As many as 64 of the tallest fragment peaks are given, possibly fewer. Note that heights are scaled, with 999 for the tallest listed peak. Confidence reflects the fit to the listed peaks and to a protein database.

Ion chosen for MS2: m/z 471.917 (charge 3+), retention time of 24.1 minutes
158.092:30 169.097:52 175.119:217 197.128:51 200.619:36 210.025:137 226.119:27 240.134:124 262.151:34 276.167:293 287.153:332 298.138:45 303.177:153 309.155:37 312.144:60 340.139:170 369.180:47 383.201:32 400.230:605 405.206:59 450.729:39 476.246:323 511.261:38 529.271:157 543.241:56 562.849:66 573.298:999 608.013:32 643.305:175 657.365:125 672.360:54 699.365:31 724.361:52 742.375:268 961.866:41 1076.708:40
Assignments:
* 175.119 = y1 +R
* 276.167 = y2 +T
* 405.206 = y3 +E
* 476.246 = y4 +A
* 573.298 = y5 +P
* 287.153 = y5^2
* 643.305 = b7
* 742.375 = b8 +V
* 158.092 = y1-NH3
* 240.134 = b3-NH3
* 724.361 = b8-H2O
* 169.097 = int(PA)
* 197.128 = int(VP)
* 298.138 = int(PAE)
Best hit: AKGAEEGVVPAETR
Posterior probability: 99%
Bond coverage: 7 of 13; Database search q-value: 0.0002; Measured neutral mass: 1412.729 Da; Termini: one end was not made by the enzyme; Residues the ladder does not order: A1-G7

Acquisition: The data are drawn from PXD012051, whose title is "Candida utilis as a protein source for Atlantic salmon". The sample derives from Salmo salar. The sample: material: blood plasma. Cleavage enzyme: trypsin. For these measurements the instrument was Q Exactive.